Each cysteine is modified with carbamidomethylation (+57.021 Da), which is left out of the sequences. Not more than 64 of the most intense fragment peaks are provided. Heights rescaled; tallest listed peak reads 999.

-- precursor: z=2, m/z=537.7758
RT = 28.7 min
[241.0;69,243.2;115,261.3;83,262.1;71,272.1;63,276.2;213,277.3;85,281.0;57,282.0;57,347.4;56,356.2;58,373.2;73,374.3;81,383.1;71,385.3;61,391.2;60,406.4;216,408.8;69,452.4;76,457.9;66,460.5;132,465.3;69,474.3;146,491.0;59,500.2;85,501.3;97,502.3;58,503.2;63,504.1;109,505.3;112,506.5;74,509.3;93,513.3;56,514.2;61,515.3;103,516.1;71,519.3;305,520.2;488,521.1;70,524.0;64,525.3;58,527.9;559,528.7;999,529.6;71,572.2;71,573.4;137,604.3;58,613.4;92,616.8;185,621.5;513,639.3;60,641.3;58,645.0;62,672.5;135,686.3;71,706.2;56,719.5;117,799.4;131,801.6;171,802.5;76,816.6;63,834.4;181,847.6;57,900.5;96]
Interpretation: (+27.99)-VIDDTNITR (probable, 90%)
Calculated monoisotopic mass: 1073.5353 Da | Precursor error: +1.6 ppm | Bonds covered: 7 of 8 | Neutral mass: 1073.537 Da | Residues the ladder does not order: D4-T5
Explained peaks: 276.2 [y2], 356.2 [b3], 474.3 [y8++], 503.2 [y4], 528.7 [p-H2O++], 572.2 [b5], 686.3 [b6], 719.5 [y6], 799.4 [b7], 834.4 [y7], 900.5 [b8]

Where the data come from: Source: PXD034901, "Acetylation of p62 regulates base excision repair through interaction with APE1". Organism(s): Homo sapiens. Conditions of this sample: material: cells; genotype: Flag-p62 K264Q (acetylation-mimic) expression; treatment: pull-down bait Flag-p62-K264Q; extract: Flag-M2 affinity purification. Peptides were generated by digestion with trypsin. Run on LTQ Orbitrap Elite, fragmented with CID. Fragments were measured at unit resolution, so match them within 0.5 m/z.